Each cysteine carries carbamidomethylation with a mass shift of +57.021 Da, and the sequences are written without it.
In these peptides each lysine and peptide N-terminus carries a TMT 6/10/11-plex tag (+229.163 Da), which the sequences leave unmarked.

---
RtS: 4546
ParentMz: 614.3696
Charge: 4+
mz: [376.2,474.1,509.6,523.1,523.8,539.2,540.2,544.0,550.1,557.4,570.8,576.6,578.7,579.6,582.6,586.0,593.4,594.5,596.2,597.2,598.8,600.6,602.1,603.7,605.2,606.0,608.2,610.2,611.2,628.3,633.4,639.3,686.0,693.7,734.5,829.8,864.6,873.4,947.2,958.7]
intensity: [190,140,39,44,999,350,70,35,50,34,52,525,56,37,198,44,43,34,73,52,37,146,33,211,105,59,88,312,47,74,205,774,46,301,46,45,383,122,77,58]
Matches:
1. KPLFIVVDSSNSVAYK (confidence 0.99)
Mods: only the fixed ones | Calculated mass: 2453.4502 Da | Intensity explained: 29% | Cleavages seen: 6 of 15 | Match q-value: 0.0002 | Neutral mass: 2453.449 Da | Order not shown by the fragments: K1-V7, S9-S12
Interpreted peaks: y1 (376.2), y2 (539.2), y2+i (540.2), y9^2 (600.6), y3 (610.2), y3+i (611.2), b7^2 (628.3), b8^2 (686.0), b12-H2O^2 (864.6), b12^2 (873.4), b14^2 (958.7)

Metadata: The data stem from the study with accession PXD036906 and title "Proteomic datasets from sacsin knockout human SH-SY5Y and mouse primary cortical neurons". Taxonomy: Mus musculus. Digestion protease: trypsin. Fragmentation type: CID. Fragment masses are of low resolution, good to about 0.5 m/z.